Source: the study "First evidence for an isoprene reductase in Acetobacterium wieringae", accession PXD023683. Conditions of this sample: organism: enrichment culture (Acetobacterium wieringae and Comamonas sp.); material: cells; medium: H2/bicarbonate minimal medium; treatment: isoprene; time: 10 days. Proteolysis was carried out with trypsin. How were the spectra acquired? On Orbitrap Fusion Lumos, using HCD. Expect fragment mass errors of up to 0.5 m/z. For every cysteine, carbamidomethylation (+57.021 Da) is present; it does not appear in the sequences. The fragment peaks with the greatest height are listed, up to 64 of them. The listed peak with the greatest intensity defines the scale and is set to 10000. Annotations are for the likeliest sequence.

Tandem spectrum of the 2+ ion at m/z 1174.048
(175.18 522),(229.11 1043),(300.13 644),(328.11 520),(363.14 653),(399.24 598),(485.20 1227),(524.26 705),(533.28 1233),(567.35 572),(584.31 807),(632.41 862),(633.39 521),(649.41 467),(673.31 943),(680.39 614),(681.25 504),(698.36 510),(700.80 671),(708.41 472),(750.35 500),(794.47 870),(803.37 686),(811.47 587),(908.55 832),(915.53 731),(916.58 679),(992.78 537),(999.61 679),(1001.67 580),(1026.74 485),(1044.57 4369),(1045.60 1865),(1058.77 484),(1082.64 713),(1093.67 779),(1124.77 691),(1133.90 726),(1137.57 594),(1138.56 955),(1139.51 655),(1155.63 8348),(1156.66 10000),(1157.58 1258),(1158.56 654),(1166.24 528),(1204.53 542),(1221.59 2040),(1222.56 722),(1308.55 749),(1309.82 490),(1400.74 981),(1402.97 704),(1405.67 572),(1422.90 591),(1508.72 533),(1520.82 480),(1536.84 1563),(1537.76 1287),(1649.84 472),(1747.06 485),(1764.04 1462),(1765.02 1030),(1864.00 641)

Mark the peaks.
y3 +TDK = 363.14; y5 +GL = 533.28; y7 +NF = 794.47; y8 +N = 908.55; y11 +PSE = 1221.59; y12 +S = 1308.55; y14 +NN = 1536.84; b2 +NN = 229.11; b3 +A = 300.13; b5 +NA = 485.20; b6 +V = 584.31; b7 +N = 698.36; b8 +L = 811.47; y11-NH3 = 1204.53; y13-NH3 = 1405.67; b6-NH3 = 567.35; y11 13C = 1222.56; y14 13C = 1537.76

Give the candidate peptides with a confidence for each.
NNANAVNLNNSPSENNFGLTDK (near certain, 99%)

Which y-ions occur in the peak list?
y3, y5, y7, y8, y11, y12 and y14.

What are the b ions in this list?
b2, b3, b5, b6, b7 and b8.

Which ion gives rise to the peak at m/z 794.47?
Identity of m/z 794.47: y7 - the last 7 residues (NFGLTDK), charge 1+.

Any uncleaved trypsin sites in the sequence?
No site was missed.